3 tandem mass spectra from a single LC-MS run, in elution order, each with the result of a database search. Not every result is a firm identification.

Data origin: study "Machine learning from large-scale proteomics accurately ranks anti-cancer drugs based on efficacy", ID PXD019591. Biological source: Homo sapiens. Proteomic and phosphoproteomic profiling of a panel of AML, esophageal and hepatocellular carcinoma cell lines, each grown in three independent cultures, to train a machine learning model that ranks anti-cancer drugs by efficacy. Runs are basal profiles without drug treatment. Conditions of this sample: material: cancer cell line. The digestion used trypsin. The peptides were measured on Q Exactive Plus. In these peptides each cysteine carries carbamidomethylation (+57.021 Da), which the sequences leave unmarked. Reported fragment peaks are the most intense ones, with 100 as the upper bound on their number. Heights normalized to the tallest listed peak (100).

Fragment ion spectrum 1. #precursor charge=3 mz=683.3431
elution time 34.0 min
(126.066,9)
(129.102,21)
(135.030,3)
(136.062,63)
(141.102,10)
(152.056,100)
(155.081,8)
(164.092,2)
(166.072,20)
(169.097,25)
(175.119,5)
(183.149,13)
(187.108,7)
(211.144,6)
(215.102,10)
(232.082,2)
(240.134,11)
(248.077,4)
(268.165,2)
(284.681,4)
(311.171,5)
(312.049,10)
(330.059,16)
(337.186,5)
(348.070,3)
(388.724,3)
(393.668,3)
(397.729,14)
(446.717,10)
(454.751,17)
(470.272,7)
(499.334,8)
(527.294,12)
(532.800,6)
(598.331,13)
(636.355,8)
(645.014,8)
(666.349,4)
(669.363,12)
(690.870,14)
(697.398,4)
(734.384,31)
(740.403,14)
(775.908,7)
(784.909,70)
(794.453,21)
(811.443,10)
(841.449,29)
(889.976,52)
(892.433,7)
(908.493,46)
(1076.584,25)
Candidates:
1. QRSPS[Phospho]PAPAPAPAAAAGPPTR [tentative]
2. QRS[Phospho]PSPAPAPAPAAAAGPPTR [doubtful]
The doubt is over which residue is modified.
Assigned peaks (top candidate):
175.119: y1
470.272: y4
527.294: y5
598.331: y6
669.363: y7
740.403: y8
811.443: y9
908.493: y10
454.751: y10^2+
1076.584: y12
393.668: b7-18^2+
240.134: int. APA
311.171: int. APAA
337.186: int. PAPA

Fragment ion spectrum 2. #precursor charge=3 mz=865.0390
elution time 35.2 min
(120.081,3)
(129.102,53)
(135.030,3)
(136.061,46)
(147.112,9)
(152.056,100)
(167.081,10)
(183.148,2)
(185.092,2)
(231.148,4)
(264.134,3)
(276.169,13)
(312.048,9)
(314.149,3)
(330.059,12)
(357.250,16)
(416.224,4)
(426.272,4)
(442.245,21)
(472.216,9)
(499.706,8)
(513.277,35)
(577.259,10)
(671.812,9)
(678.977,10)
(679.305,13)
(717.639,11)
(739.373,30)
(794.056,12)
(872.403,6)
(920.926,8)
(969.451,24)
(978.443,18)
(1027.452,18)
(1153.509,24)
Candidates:
1. KFPS[Phospho]PPHSSNGHSPQDTSTS[Phospho]PIK [leaning]
2. KFPS[Phospho]PPHSSNGHSPQDTS[Phospho]TSPIK [doubtful]
The doubt is over which residue is modified.
Assigned peaks (top candidate):
147.112: y1
357.250: y3
1153.509: y10
577.259: y10^2+
1027.452: y19^2+
276.169: b2
129.102: y1-18
426.272: y4-98
442.245: b4-98
671.812: b13-98^2+
120.081: imm. F

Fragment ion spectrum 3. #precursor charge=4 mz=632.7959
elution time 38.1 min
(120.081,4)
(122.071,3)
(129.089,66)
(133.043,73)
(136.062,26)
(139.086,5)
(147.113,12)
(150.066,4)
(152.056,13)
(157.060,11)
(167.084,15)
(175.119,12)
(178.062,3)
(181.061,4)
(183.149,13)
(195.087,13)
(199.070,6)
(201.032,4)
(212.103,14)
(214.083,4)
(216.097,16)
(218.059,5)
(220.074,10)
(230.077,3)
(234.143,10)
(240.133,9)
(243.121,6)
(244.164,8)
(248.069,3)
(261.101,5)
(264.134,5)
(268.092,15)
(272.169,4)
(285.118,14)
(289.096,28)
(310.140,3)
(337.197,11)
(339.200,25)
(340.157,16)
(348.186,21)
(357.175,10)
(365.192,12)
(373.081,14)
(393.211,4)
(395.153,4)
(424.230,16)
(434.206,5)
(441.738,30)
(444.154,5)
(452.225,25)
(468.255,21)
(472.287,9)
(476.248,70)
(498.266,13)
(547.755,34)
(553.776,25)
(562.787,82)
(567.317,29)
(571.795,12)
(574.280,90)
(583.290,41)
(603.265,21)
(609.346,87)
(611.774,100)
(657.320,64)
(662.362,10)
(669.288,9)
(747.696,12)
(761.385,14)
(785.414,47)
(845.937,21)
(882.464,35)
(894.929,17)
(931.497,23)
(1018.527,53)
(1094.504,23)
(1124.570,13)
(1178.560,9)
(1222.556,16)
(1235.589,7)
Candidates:
1. AGCSGLGHPIQLDPNQKT[Phospho]PENSK [confident]
Assigned peaks:
147.113: y1
234.143: y2
348.186: y3
574.280: y5
1222.556: y10
611.774: y10^2+
669.288: y11^2+
894.929: y15^2+
289.096: b3
603.265: b7
657.320: y6-98
785.414: y7-98
393.211: y7-98^2+
1124.570: y10-98
562.787: y10-98^2+
845.937: y15-98^2+
261.101: a3
339.200: int. PIQ
357.175: int. QLD
365.192: int. GLGH
468.255: int. PNQK
133.043: imm. C(cam)